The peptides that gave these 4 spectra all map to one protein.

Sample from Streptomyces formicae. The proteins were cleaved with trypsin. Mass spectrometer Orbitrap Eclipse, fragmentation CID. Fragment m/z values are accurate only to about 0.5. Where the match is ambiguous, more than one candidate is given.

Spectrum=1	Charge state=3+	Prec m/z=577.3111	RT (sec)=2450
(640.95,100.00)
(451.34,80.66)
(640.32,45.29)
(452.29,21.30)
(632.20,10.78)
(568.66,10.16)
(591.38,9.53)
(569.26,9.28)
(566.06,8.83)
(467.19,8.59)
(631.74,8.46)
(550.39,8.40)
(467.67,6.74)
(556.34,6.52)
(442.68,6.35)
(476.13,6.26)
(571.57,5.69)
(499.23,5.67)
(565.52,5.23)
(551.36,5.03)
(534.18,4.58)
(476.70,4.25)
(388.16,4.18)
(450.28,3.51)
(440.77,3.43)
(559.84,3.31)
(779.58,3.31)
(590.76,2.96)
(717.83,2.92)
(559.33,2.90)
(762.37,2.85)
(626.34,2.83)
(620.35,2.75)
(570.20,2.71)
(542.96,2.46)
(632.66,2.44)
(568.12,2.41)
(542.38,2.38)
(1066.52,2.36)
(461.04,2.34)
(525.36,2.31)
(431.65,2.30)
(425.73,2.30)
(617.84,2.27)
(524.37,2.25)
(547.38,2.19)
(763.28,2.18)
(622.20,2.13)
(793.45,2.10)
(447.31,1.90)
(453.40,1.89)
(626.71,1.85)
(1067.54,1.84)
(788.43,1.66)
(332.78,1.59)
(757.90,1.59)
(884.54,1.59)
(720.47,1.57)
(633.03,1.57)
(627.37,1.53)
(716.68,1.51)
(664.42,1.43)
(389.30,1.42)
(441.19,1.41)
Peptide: [+304.2071]-AASGSDSADNVK[+304.2071]
Estimated probability: 0.99
Peak annotations:
451.34 → y1
550.39 → y2
779.58 → y4
591.38 → b4
793.45 → b6
440.77 → b7++
1066.52 → b9
640.32 → b11++
467.19 → b8-H2O++
631.74 → b11-H2O++ or b11-NH3++
452.29 → y1 isotope
1067.54 → b9 isotope

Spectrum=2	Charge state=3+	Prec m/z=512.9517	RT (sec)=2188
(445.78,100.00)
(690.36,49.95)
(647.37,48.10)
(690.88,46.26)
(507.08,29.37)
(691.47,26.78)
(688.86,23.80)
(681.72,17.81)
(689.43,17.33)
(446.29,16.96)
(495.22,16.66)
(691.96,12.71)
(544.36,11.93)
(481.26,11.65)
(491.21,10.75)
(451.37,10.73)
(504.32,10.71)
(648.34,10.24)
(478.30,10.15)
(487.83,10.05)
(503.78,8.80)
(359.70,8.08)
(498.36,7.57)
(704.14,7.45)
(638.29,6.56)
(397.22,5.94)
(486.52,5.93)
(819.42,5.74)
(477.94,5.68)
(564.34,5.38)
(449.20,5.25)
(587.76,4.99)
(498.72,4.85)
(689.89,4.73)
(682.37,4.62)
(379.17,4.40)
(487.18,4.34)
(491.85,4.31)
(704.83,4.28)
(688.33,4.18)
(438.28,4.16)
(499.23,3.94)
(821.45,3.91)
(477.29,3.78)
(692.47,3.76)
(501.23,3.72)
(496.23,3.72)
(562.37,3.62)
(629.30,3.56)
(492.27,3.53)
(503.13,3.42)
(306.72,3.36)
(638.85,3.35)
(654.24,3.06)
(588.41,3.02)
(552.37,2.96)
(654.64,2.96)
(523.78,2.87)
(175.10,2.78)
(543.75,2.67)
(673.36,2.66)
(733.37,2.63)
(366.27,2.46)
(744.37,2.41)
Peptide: [+304.2071]-SGIRGDGVGATSR
Estimated probability: 0.99
Peak annotations:
175.10 → y1
491.21 → y5
647.37 → y7
819.42 → y9
449.20 → b2
562.37 → b3
359.70 → b4++
445.78 → b6++
552.37 → b9++
681.72 → b12++
544.36 → b3-H2O
690.36 → a4
507.08 → precursor-H2O+++
648.34 → y7 isotope

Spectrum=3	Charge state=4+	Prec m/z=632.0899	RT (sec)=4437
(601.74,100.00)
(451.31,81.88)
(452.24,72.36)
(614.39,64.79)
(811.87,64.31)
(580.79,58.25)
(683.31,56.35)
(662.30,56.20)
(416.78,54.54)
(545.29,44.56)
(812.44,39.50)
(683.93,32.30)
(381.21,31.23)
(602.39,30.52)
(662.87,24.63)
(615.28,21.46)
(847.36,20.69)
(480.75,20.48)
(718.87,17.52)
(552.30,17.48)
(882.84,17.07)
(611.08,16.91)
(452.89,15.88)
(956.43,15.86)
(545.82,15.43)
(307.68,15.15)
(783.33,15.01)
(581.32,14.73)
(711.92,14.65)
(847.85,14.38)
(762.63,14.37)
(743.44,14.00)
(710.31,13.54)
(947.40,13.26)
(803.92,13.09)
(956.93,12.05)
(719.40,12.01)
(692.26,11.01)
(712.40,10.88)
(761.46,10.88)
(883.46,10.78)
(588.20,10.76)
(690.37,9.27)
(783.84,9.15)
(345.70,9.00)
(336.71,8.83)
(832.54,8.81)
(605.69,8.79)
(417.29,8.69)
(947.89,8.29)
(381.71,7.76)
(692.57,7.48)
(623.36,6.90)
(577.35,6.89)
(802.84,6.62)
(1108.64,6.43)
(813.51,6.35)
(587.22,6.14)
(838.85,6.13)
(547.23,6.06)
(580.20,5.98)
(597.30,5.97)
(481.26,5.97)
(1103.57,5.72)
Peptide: [+304.2071]-NGTLAAAGELYGTTSAEYK[+304.2071]
Estimated probability: 0.99
Peak annotations:
451.31 → y1
614.39 → y2
307.68 → y2++
743.44 → y3
1103.57 → y7
552.30 → y7++
580.79 → y8++
662.30 → y9++
718.87 → y10++
783.33 → y11++
811.87 → y12++
577.35 → b3
690.37 → b4
761.46 → b5
832.54 → b6
545.29 → b9++
601.74 → b10++
683.31 → b11++
711.92 → b12++
762.63 → b13++
956.43 → b17++
597.30 → y2-NH3
802.84 → y12-H2O++
847.36 → y13++ or b15-H2O++
882.84 → y14++ or b16-H2O++
615.28 → y2 isotope

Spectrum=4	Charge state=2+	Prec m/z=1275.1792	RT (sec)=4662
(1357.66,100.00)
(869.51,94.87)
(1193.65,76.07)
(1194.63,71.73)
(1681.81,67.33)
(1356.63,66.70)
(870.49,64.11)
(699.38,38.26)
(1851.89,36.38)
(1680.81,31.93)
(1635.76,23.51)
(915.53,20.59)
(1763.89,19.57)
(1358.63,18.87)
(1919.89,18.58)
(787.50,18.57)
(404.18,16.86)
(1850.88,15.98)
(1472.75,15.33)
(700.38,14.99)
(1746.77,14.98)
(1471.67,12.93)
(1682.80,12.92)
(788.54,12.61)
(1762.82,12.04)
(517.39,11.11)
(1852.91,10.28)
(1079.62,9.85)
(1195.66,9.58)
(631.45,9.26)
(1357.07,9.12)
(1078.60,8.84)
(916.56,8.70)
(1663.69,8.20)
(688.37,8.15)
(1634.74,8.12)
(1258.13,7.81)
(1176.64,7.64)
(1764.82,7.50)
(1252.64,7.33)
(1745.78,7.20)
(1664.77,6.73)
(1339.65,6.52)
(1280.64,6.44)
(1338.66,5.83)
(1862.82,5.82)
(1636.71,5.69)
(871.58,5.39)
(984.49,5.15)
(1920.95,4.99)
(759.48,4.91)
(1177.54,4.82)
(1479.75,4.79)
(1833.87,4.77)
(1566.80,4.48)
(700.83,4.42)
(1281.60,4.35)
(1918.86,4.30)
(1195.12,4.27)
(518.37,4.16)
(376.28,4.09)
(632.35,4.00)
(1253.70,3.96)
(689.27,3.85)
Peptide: [+304.2071]-VINGVQYDSPTSDGLPVTGIGR
Estimated probability: 0.99
Peak annotations:
699.38 → y7
869.51 → y9
984.49 → y10
1356.63 → y14
1471.67 → y15
1634.74 → y16
1762.82 → y17
1918.86 → y19
404.18 → b1
517.39 → b2
631.45 → b3
688.37 → b4
787.50 → b5
915.53 → b6
1078.60 → b7
1193.65 → b8
1280.64 → b9
1680.81 → b13
1850.88 → b15
1338.66 → y14-H2O
1339.65 → y14-NH3
1745.78 → y17-NH3
1176.64 → b8-NH3
1663.69 → b13-NH3
1833.87 → b15-NH3
376.28 → a1
759.48 → a5
1919.89 → a16
518.37 → b2 isotope
632.35 → b3 isotope
689.27 → b4 isotope
700.38 → y7 isotope
870.49 → y9 isotope
916.56 → b6 isotope
1177.54 → b8-NH3 isotope
1194.63 → b8 isotope
1281.60 → b9 isotope
1664.77 → b13-NH3 isotope

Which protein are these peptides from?
Neutral metalloproteinase (KY5_5586c, A0A291QGJ2).

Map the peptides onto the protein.
SGIRGDGVGATSR (316-328), VINGVQYDSPTSDGLPVTGIGR (476-497), NGTLAAAGELYGTTSAEYK (523-541), AASGSDSADNVK (627-638).

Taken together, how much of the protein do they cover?
Out of 677 residues, 66; that is 10%.